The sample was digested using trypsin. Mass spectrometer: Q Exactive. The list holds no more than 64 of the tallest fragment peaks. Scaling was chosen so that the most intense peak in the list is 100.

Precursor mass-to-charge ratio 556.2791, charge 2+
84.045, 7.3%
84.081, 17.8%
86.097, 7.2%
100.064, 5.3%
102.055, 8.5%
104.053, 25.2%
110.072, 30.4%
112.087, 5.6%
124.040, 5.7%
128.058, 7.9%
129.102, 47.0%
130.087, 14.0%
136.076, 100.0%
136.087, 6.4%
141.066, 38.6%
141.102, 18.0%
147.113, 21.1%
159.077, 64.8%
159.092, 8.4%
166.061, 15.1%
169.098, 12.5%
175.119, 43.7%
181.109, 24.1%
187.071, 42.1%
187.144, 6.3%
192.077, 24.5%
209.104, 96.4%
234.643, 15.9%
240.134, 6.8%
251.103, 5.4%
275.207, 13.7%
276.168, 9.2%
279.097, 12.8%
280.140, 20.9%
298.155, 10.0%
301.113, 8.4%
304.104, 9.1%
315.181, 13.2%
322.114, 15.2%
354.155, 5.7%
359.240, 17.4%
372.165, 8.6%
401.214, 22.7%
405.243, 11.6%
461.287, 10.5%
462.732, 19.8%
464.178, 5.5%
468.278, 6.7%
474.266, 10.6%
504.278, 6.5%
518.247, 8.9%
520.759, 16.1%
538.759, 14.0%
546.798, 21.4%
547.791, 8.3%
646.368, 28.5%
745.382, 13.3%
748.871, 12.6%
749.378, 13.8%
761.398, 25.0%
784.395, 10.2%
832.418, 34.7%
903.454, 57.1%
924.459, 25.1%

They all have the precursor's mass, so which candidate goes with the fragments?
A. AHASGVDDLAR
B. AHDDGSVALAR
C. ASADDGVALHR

A
Ion matches (b and y): 9 for A, 5 for B and 3 for C.

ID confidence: 99%
Peak labels: 175.119 y1 | 359.240 y3 | 474.266 y4 | 745.382 y7 | 832.418 y8 | 903.454 y9 | 520.759 y10²⁺ | 209.104 b2 | 280.140 b3 | 181.109 a2 | 86.097 imm(L/I) | 110.072 imm(H) | 112.087 imm(R-NH3)
Probable co-eluting peptide: GEYDGQWKK, charge 2, m/z 555.76; its peaks: 147.113 y1 | 187.071 b2 | 275.207 y2 | 461.287 y3 | 646.368 y5 | 761.398 y6 | 924.459 y7